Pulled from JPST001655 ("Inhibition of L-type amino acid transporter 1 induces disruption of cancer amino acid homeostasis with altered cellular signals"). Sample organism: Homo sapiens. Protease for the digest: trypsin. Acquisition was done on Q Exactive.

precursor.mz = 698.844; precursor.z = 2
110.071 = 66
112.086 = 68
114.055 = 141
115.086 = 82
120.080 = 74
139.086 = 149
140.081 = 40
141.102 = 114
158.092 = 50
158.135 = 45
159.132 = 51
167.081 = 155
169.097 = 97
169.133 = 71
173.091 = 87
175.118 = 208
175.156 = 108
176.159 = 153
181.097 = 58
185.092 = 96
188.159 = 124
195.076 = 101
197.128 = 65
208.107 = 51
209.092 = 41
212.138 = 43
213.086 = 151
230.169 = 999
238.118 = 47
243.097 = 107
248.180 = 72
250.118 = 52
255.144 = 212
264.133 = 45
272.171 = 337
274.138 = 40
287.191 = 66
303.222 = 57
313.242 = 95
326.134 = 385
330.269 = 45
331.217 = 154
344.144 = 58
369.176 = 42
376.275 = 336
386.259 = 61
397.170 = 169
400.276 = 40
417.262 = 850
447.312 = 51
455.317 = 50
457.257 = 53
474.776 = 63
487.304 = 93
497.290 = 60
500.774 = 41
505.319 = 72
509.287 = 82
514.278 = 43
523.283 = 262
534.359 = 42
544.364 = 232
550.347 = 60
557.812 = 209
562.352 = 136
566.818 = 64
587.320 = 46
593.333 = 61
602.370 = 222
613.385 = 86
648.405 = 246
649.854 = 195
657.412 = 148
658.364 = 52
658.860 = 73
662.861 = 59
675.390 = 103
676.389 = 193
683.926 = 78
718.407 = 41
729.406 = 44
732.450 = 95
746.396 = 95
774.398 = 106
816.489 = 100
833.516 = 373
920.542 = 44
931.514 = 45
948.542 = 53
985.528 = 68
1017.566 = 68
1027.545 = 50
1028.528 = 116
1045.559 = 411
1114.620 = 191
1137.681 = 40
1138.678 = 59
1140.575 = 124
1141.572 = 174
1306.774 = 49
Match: (ac)-AAPS(ph)DGFK(tmt)PR (prob. 99%)
Formula: C56[13C]4H95N15[15N]O20P | Calculated mass: 1395.6751 Da | Share of listed intensity explained: 40% | Protein: Ribosomal RNA small subunit methyltransferase NEP1 (EMG1, Q92979) | Protein's organism: Homo sapiens | Order not fixed by the main ion series: P3-S4, G6-K8
Fragment annotation:
Imm-R-17	112.086
b1	114.055
Imm-F	120.080
y1-17	158.092
b2-18	167.081
y1	175.118
b2	185.092
tag ion	230.169
y2-17	255.144
b3-18	264.133
y2	272.171
y5^2	417.262
y6^2	474.776
y7-98^2	509.287
y8-98^2	557.812
int(GFK(tmt))	562.352
y9-98^2	593.333
precursor-98^2	649.854
y5-17	816.489
y5	833.516
y6-17	931.514
y6	948.542
y7-98	1017.566
b8-98	1027.545
y8-98	1114.620